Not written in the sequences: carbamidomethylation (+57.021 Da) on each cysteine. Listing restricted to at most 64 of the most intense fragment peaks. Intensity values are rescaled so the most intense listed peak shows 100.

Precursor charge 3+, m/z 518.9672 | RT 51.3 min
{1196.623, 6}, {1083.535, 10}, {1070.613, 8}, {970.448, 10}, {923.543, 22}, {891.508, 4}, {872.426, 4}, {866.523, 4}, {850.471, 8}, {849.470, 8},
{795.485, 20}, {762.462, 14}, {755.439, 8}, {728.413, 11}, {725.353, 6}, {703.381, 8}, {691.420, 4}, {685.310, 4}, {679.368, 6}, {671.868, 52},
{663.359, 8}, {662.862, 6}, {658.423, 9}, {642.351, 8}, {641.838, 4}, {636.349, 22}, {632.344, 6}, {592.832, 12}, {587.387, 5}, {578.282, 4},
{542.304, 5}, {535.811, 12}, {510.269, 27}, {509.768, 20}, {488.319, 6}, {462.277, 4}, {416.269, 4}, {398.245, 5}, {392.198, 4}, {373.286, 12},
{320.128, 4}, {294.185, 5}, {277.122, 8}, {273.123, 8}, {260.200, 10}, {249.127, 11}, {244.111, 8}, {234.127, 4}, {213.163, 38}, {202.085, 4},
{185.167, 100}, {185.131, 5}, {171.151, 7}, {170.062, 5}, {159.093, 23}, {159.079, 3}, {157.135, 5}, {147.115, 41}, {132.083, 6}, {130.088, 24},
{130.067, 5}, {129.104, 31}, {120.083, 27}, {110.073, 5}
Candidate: VLASNFGAHAVDLLK
Posterior probability: 99%
Next best: nothing close
Modifications: none
Formula: C71H115N19O20
Calculated mass: 1553.8566 Da
Observed mass: 1553.880 Da
Assignments: 147.115 y1+ | 260.200 y2+ | 373.286 y3+ | 488.319 y4+ | 587.387 y5+ | 658.423 y6+ | 795.485 y7+ | 398.245 y7++ | 866.523 y8+ | 923.543 y9+ | 462.277 y9++ | 1070.613 y10+ | 535.811 y10++ | 592.832 y11++ | 636.349 y12++ | 671.868 y13++ | 728.413 y14++ | 213.163 b2+ | 632.344 b6+ | 129.104 y1-H2O+ | 130.088 y1-NH3+ | 662.862 y13-H2O++ | 663.359 y13-NH3++ | 185.167 a2+ | 157.135 int. LA-CO | 159.079 int. AS | 185.131 int. LA | 202.085 int. SN | 273.123 int. ASN | 110.073 immonium H | 120.083 immonium F
Looks chimeric with: KGDLDILVATDVAAR, charge 3, m/z 519.63; its peaks: 416.269 y4+ | 642.351 b6+ | 703.381 y7+ | 755.439 b7+

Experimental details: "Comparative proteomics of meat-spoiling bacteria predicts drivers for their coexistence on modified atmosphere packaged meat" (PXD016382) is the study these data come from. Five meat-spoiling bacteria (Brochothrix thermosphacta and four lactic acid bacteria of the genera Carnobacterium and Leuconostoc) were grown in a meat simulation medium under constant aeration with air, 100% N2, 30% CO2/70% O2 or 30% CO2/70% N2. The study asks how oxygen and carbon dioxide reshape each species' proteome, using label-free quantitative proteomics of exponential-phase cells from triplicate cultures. Recorded for this sample: material: bacterial cells; medium: meat simulation medium; time: exponential growth phase. The digestion used trypsin. Data were collected with HCD fragmentation on Q Exactive HF-X.